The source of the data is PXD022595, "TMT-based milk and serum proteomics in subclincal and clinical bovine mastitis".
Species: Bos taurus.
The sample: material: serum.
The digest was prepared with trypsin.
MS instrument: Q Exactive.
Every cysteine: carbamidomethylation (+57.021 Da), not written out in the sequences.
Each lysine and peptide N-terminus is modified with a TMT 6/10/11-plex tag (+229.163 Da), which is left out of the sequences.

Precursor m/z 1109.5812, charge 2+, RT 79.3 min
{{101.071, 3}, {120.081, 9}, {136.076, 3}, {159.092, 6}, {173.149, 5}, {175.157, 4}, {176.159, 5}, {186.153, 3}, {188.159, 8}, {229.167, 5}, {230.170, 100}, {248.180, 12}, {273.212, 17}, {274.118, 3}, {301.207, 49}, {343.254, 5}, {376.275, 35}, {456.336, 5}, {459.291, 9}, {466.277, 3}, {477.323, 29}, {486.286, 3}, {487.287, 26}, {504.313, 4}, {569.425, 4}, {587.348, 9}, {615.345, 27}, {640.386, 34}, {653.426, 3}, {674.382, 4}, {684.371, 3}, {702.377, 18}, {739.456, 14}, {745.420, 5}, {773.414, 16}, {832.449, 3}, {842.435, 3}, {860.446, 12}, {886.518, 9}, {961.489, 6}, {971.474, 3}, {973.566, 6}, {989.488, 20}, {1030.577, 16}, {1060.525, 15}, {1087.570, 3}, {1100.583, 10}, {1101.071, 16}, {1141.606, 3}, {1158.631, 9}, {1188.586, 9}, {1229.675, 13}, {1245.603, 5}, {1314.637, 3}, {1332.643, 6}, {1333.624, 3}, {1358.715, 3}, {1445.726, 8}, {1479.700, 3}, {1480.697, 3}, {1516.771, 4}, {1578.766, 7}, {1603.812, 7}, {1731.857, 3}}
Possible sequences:
1. AWQSASEAQGSFVYTK	99%
Modified residues: only the fixed ones
Molecular formula: C95[13C]8H154N22[15N]2O30
Calculated monoisotopic mass: 2217.1472 Da
Mass error: +0.3 ppm
Intensity explained: 88%
Bonds covered: 15 of 15
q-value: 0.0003
From protein: Pregnancy zone protein (LOC506828, F1MJK3)
Protein's organism: Bos taurus
Measured neutral mass: 2217.148 Da
Order taken from the database: none
Interpreted peaks: 101.071 [Q immonium], 120.081 [F immonium], 136.076 [Y immonium], 159.092 [W immonium], 230.170 [whole tag], 273.212 [a1], 301.207 [b1], 376.275 [y1], 459.291 [a2], 477.323 [y2], 487.287 [b2], 587.348 [a3], 615.345 [b3], 640.386 [y3], 674.382 [a4], 684.371 [b4-H2O], 702.377 [b4], 739.456 [y4], 745.420 [a5], 773.414 [b5], 832.449 [a6], 842.435 [b6-H2O], 860.446 [b6], 886.518 [y5], 961.489 [a7], 971.474 [b7-H2O], 973.566 [y6], 989.488 [b7], 1030.577 [y7], 1060.525 [b8], 1100.583 [parent-H2O^2], 1101.071 [parent-NH3^2], 1141.606 [y8-NH3], 1158.631 [y8], 1188.586 [b9], 1229.675 [y9], 1245.603 [b10], 1314.637 [b11-H2O], 1332.643 [b11], 1358.715 [y10], 1479.700 [b12], 1480.697 [b12 iso1], 1516.771 [y12], 1578.766 [b13], 1603.812 [y13], 1731.857 [y14]